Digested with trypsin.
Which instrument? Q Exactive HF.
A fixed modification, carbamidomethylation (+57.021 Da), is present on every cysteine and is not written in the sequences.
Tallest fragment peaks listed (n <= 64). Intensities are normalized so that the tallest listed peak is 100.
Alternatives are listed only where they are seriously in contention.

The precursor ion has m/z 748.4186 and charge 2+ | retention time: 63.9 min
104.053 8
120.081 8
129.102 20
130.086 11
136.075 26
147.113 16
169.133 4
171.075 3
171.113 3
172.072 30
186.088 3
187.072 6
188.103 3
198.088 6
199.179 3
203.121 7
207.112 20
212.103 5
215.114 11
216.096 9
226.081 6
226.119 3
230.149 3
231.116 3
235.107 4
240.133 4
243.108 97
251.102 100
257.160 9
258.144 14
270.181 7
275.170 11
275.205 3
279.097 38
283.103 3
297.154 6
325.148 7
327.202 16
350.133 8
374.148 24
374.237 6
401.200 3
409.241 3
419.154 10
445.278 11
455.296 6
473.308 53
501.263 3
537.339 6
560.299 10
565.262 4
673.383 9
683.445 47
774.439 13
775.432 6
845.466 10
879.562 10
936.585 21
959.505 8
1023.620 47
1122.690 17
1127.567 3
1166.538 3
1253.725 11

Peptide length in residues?
15 residues long.

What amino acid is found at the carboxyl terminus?
Lysine, i.e. K.

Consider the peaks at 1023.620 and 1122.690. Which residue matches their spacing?
Spacing 99.070 -> valine (V), residue mass 99.068.

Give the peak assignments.
147.113	y1
275.205	y2
473.308	y4
683.445	y6
879.562	y8
936.585	y9
1023.620	y10
1122.690	y11
1253.725	y12
172.072	b2
243.108	b3
374.148	b4
129.102	y1-H2O
130.086	y1-NH3
455.296	y4-H2O
226.081	b3-NH3
215.114	a3
203.121	int MV-CO
230.149	int TK
231.116	int MV
327.202	int PTK
409.241	int PLPT
537.339	int PLPTK
104.053	M immonium

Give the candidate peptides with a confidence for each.
NGAMVSGPVPLPTKK
How sure: almost certain, 99%
Competing matches: none